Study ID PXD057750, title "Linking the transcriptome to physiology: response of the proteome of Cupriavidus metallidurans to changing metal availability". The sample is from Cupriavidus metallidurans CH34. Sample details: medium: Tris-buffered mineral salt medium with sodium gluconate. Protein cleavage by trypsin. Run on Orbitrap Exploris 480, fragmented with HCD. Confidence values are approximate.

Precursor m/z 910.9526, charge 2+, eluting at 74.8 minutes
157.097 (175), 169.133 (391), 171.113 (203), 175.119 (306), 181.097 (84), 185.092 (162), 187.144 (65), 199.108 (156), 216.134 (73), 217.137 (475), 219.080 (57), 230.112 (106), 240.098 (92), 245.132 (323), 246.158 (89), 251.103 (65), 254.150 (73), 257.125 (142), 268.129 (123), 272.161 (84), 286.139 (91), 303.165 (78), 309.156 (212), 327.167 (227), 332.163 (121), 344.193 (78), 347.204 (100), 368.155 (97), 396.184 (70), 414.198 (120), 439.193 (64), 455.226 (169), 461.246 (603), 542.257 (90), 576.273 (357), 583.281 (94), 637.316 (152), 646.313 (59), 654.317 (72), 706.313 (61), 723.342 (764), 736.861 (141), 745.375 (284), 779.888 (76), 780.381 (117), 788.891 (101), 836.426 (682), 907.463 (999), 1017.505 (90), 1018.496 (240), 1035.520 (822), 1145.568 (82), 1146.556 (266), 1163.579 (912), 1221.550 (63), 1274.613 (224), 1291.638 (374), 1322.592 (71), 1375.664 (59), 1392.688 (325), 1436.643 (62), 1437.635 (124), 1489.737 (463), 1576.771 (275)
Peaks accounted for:
175.119,y1 +R
246.158,y2 +A
347.204,y3 +T
461.246,y4 +N
576.273,y5 +D
723.342,y6 +F
836.426,y7 +L
907.463,y8 +A
1035.520,y9 +Q
1163.579,y10 +Q
1291.638,y11 +Q
1392.688,y12 +T
1489.737,y13 +P
745.375,y13++
1576.771,y14 +S
788.891,y14++
245.132,b2 +LM
332.163,b3 +S
706.313,y6-NH3
1017.505,y9-H2O
1018.496,y9-NH3
1145.568,y10-H2O
1146.556,y10-NH3
1274.613,y11-NH3
637.316,y11-H2O++
1375.664,y12-NH3
736.861,y13-NH3++
779.888,y14-H2O++
780.381,y14-NH3++
217.137,a2
157.097,int(SP-CO)
171.113,int(PT-CO)
181.097,int(PT-H2O)
185.092,int(SP)
199.108,int(PT)
219.080,int(MS)
230.112,int(TQ)
257.125,int(QQ)
268.129,int(SPT-H2O)
286.139,int(SPT)
309.156,int(PTQ-H2O)
327.167,int(PTQ)
414.198,int(SPTQ)
455.226,int(PTQQ)
583.281,int(PTQQQ)
654.317,int(PTQQQA)
Likeliest peptide: LMSPTQQQALFDNTAR
Probability: 99%
PTMs: none
Chemical formula: C77H125N23O26S
Error: +1.1 ppm
Matched intensity: 88%
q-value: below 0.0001